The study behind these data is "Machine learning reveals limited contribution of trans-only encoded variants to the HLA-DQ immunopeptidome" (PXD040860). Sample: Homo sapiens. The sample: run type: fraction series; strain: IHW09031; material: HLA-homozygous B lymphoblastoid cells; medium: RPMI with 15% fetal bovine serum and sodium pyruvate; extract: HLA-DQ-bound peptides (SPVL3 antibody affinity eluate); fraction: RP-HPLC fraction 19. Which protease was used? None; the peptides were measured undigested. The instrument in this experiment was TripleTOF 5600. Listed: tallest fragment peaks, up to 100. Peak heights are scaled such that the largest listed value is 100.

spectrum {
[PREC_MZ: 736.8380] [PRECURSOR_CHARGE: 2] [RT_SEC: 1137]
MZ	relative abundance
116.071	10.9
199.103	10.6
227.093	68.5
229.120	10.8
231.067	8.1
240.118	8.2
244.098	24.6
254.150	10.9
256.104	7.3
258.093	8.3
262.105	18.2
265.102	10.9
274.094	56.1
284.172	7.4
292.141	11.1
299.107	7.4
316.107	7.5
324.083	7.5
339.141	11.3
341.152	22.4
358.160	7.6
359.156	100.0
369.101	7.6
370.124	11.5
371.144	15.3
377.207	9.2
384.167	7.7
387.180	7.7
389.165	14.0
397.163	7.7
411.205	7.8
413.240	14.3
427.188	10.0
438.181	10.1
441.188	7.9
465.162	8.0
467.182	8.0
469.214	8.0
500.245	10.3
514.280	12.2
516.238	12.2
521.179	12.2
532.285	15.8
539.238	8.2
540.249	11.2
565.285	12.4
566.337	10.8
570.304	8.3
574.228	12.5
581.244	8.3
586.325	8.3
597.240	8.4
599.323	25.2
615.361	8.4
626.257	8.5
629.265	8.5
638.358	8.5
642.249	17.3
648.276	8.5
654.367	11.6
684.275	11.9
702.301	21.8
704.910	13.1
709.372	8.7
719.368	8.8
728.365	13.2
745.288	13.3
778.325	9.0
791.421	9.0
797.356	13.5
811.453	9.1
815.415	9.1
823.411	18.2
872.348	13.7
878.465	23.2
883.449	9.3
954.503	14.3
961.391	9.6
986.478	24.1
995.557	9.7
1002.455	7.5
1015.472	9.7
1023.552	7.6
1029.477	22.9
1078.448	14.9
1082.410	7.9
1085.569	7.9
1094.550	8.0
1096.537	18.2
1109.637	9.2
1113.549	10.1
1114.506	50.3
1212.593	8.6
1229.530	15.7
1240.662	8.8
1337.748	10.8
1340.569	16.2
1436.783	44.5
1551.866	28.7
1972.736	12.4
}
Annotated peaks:
y3 359.156
b10 1114.506
b5 599.323
y2-H2O 244.098
b9 986.478
y3-H2O 341.152
b10-H2O 1096.537
y2 262.105
b12 1340.569
b4 413.240
b7-H2O 797.356
y7 745.288
b6 728.365
b7 815.415
y4-H2O 469.214
Best hit: IAVEWESNGQPEN
ID confidence: 99%
Modifications: none
Mass error: +2.4 ppm
Share of listed intensity explained: 26%
Bonds covered: 8 of 12
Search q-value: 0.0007
Observed mass: 1471.661 Da